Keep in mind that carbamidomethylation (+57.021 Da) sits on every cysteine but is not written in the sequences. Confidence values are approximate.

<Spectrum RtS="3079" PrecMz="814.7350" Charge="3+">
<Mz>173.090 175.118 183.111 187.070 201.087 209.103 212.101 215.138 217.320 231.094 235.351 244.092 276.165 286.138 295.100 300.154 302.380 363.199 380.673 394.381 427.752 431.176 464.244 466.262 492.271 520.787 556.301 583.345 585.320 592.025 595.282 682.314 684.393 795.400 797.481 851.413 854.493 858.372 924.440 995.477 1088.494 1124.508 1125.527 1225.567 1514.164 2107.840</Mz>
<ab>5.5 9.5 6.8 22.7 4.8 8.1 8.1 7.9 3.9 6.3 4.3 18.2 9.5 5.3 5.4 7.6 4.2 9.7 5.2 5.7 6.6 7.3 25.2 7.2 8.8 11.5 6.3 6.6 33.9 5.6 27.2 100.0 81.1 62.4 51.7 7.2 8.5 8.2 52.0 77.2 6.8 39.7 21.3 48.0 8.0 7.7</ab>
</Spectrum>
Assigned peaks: 173.090 is int. AT, 175.118 is y1, 187.070 is int. GE, 201.087 is int. EA, 215.138 is int. TL, 231.094 is int. TE, 244.092 is int. GEG, 276.165 is y2, 300.154 is int. LGE, 363.199 is y3, 431.176 is int. TEAE, 464.244 is y4, 595.282 is y5, 682.314 is y6, 795.400 is y7, 924.440 is y8, 995.477 is y9, 1225.567 is y11
Suggested sequence: [+42.0106]-M[+15.9949]TVSTLVLGEGATEAEISMTSTR [90%]
Matched intensity: 57%
Backbone bonds with an ion: 10 of 22
Source protein: Protein AMBP (AMBP, P02760)
Protein positions: 63-85
Taxon: Homo sapiens
Observed mass: 2441.183 Da
Residues whose order the peaks leave open: M1-A12, T13-E14

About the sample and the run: This one is from Homo sapiens. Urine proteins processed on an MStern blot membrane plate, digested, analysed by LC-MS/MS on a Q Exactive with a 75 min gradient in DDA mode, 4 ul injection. Conditions of this sample: material: urine; method: MStern blot, Q Exactive, 75 min gradient, DDA. Protein digestion was performed with trypsin. Fragmentation method: HCD.